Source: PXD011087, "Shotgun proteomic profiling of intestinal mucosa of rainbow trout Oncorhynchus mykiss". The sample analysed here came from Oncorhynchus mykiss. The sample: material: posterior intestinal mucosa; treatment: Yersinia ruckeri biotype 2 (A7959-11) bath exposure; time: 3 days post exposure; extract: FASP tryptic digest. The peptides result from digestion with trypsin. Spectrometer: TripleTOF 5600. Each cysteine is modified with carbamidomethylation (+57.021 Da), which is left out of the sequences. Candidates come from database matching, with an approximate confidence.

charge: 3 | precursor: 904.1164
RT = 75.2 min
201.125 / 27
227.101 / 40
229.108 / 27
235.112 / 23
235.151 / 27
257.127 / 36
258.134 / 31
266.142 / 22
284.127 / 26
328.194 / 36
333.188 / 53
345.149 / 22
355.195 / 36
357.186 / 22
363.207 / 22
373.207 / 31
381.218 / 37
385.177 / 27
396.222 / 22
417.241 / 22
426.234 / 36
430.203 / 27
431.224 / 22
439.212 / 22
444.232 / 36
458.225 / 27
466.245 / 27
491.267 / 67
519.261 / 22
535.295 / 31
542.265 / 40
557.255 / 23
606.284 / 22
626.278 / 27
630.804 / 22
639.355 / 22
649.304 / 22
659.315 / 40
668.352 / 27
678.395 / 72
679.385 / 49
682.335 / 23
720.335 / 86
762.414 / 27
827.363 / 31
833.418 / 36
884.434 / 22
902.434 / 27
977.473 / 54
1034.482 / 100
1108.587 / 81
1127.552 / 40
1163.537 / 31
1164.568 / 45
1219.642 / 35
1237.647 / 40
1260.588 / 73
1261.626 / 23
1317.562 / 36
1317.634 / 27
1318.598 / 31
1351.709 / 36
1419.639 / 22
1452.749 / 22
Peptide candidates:
1. GTLTALESFLTASTGPEGGSLNDGTWK, 90%
Elemental formula: C118H184N30O43
Backbone bonds with an ion: 11 of 26
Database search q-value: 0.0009
Neutral mass: 2709.327 Da
Fragment annotation:
201.125 / 27 [?]
227.101 / 40 [?]
229.108 / 27 [?]
235.112 / 23 [?]
235.151 / 27 [?]
257.127 / 36 [?]
258.134 / 31 [?]
266.142 / 22 [?]
284.127 / 26 [internal GPE]
328.194 / 36 [?]
333.188 / 53 [y2]
345.149 / 22 [?]
355.195 / 36 [b4-H2O]
357.186 / 22 [?]
363.207 / 22 [?]
373.207 / 31 [b4]
381.218 / 37 [?]
385.177 / 27 [?]
396.222 / 22 [?]
417.241 / 22 [?]
426.234 / 36 [b5-H2O]
430.203 / 27 [?]
431.224 / 22 [?]
439.212 / 22 [?]
444.232 / 36 [?]
458.225 / 27 [?]
466.245 / 27 [?]
491.267 / 67 [y4]
519.261 / 22 [?]
535.295 / 31 [?]
542.265 / 40 [?]
557.255 / 23 [?]
606.284 / 22 [y5]
626.278 / 27 [?]
630.804 / 22 [y12(2+)]
639.355 / 22 [?]
649.304 / 22 [?]
659.315 / 40 [y13(2+)]
668.352 / 27 [b7-H2O]
678.395 / 72 [?]
679.385 / 49 [?]
682.335 / 23 [?]
720.335 / 86 [y6]
762.414 / 27 [?]
827.363 / 31 [?]
833.418 / 36 [y7]
884.434 / 22 [?]
902.434 / 27 [y8-H2O]
977.473 / 54 [y9]
1034.482 / 100 [y10]
1108.587 / 81 [?]
1127.552 / 40 [?]
1163.537 / 31 [y11]
1164.568 / 45 [?]
1219.642 / 35 [?]
1237.647 / 40 [?]
1260.588 / 73 [y12]
1261.626 / 23 [?]
1317.562 / 36 [?]
1317.634 / 27 [?]
1318.598 / 31 [?]
1351.709 / 36 [?]
1419.639 / 22 [?]
1452.749 / 22 [?]